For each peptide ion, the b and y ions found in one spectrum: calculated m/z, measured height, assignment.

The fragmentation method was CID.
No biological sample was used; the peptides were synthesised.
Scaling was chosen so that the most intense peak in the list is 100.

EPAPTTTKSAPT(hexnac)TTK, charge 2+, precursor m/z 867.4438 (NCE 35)
[248.160 1] "y2"
[298.140 1] "b3"
[349.208 7] "y3"
[395.193 2] "b4"
[496.240 1] "b5"
[518.780 3] "y8++"
[541.280 2] "b11++"
[569.304 2] "y9++"
[597.288 2] "b6"
[619.827 1] "y10++"
[653.335 66] "y4"
[693.343 6] "b12++"
[698.336 3] "b7"
[718.878 100] "y12++"
[743.867 6] "b13++"
[750.388 33] "y5"
[754.396 56] "y13++"
[794.391 7] "b14++"
[802.923 90] "y14++"
[821.425 10] "y6"
[826.430 10] "b8"
[908.457 29] "y7"
[913.463 3] "b9"
[984.500 17] "b10"
[1036.552 17] "y8"
[1137.600 14] "y9"
[1238.647 4] "y10"
[1339.695 2] "y11"
[1385.679 13] "b12"
[1436.748 11] "y12"
[1486.727 2] "b13"
[1587.775 1] "b14"

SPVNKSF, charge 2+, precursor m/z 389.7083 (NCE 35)
[166.086 17] "y1"
[185.092 23] "b2"
[253.118 8] "y2"
[284.160 15] "b3"
[297.666 14] "y5++"
[307.169 3] "b6++"
[346.192 100] "y6++"
[381.213 90] "y3"
[398.203 3] "b4"
[495.256 40] "y4"
[526.298 13] "b5"
[594.325 60] "y5"
[613.330 20] "b6"
[691.377 3] "y6"

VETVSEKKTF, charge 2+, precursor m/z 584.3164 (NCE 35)
[166.086 1] "y1"
[229.118 19] "b2"
[267.134 16] "y2"
[330.166 13] "b3"
[370.203 7] "y6++"
[395.229 10] "y3"
[419.737 4] "y7++"
[429.234 2] "b4"
[451.253 4] "b8++"
[470.261 100] "y8++"
[501.777 37] "b9++"
[516.266 5] "b5"
[523.324 21] "y4"
[534.782 18] "y9++"
[645.309 3] "b6"
[652.366 7] "y5"
[739.398 54] "y6"
[773.404 3] "b7"
[838.467 16] "y7"
[901.499 31] "b8"
[939.515 31] "y8"
[1002.547 2] "b9"
[1068.557 1] "y9"